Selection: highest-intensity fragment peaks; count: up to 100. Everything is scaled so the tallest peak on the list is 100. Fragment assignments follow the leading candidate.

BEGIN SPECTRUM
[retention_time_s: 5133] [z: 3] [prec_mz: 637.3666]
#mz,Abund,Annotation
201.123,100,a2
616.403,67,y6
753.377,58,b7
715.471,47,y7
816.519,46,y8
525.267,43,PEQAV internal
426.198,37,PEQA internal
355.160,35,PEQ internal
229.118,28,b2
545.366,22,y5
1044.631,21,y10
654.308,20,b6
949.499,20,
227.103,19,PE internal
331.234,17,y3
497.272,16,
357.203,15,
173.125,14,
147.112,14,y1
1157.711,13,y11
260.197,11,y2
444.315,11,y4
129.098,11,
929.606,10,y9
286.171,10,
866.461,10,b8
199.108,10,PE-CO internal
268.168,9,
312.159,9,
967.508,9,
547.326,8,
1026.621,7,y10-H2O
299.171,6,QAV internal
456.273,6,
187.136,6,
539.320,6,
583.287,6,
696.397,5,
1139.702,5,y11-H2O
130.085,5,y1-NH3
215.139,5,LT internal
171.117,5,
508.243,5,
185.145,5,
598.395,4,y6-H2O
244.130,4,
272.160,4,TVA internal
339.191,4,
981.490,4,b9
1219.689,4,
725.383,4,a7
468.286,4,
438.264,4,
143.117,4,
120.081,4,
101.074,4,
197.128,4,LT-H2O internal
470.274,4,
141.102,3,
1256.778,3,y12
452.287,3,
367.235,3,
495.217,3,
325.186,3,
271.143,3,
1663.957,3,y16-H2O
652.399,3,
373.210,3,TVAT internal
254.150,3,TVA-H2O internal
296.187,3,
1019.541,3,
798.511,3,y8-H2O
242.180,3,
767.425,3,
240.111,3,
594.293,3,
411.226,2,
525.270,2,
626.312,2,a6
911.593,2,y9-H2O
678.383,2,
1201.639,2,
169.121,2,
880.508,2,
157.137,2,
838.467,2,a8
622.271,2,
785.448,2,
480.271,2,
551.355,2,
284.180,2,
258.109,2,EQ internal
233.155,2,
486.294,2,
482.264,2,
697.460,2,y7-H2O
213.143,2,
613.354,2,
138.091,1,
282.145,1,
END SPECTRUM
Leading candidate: DLPEQAVIDLTVATIALK
Probability: 0.99
Error: +0.4 ppm
Matched intensity: 72%
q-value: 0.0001

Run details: Digestion was done with trypsin.